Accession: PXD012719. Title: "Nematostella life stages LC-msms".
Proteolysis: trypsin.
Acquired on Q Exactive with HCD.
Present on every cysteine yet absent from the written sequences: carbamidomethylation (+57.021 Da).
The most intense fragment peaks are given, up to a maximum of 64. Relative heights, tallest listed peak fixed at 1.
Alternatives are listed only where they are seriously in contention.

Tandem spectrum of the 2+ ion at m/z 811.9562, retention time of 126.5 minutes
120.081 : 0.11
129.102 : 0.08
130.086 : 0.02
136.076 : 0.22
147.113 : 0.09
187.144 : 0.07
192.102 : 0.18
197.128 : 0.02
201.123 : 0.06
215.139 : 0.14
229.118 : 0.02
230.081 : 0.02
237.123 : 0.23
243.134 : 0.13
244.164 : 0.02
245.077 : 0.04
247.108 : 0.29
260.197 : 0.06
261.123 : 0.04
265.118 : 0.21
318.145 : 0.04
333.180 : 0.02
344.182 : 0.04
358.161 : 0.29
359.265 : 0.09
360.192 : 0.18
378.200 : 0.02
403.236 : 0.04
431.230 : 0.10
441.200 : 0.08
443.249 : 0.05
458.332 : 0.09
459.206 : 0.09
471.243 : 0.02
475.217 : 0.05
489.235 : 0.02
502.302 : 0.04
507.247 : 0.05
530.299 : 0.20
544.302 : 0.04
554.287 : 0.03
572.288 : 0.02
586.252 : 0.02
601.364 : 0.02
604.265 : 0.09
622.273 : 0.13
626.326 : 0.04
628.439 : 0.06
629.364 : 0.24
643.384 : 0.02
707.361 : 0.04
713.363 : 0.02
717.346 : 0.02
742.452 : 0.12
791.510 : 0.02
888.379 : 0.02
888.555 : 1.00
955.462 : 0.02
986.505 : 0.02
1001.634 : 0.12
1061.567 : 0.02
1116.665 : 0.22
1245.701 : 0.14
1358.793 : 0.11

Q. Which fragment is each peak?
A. 147.113 (y1), 260.197 (y2), 359.265 (y3), 458.332 (y4), 628.439 (y6), 791.510 (y7), 888.555 (y8), 1001.634 (y9), 1116.665 (y10), 1245.701 (y11), 1358.793 (y12), 265.118 (b2), 378.200 (b3), 507.247 (b4), 622.273 (b5), 129.102 (y1-H2O), 130.086 (y1-NH3), 247.108 (b2-H2O), 360.192 (b3-H2O), 489.235 (b4-H2O), 604.265 (b5-H2O), 717.346 (b6-H2O), 237.123 (a2), 187.144 (internal TL-CO), 197.128 (internal TL-H2O), 201.123 (internal DI-CO), 215.139 (internal TL), 229.118 (internal DI), 243.134 (internal LE), 245.077 (internal ED), 261.123 (internal PY), 318.145 (internal PYG), 344.182 (internal TLE), 358.161 (internal LED), 431.230 (internal IPYG), 459.206 (internal TLED), 471.243 (internal LEDI), 530.299 (internal PYGLV), 629.364 (internal PYGLVV), 136.076 (immonium Y)

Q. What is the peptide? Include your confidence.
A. YTLEDIPYGLVVIK
Posterior probability: 99%

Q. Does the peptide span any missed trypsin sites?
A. Missed cleavages: none.